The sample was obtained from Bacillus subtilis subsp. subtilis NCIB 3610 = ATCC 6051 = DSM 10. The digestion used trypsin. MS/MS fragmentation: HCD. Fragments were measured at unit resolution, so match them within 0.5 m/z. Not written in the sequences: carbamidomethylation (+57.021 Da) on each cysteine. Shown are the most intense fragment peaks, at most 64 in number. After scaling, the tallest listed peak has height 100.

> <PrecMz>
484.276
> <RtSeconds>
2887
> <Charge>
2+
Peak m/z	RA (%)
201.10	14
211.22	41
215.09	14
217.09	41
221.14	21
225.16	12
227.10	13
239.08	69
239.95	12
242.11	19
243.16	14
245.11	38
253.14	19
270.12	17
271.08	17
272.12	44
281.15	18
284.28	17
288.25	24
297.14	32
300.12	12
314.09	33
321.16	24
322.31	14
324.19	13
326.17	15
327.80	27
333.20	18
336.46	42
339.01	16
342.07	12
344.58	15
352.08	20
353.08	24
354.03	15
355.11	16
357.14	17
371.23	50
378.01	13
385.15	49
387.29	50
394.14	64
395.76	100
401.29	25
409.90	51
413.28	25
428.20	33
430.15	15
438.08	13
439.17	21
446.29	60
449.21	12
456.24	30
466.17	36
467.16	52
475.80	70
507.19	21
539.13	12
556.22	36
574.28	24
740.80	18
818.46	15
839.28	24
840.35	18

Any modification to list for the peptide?
No, none.

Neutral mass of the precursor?
A neutral mass of 966.537 Da follows from (m/z − 1.00728) × 2.

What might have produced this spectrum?
1. KGFKLPFM [0.99]

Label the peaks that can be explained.
y2 +FM = 297.14, y3 +P = 394.14, y4 +L = 507.19, y7 +GFK = 839.28, b3 +KGF = 333.20, b5 +KL = 574.28, b7 +PF = 818.46, b7(2+) = 409.90

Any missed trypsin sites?
Yes; the enzyme missed 2, after K1 and K4.

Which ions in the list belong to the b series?
b3, b5 and b7.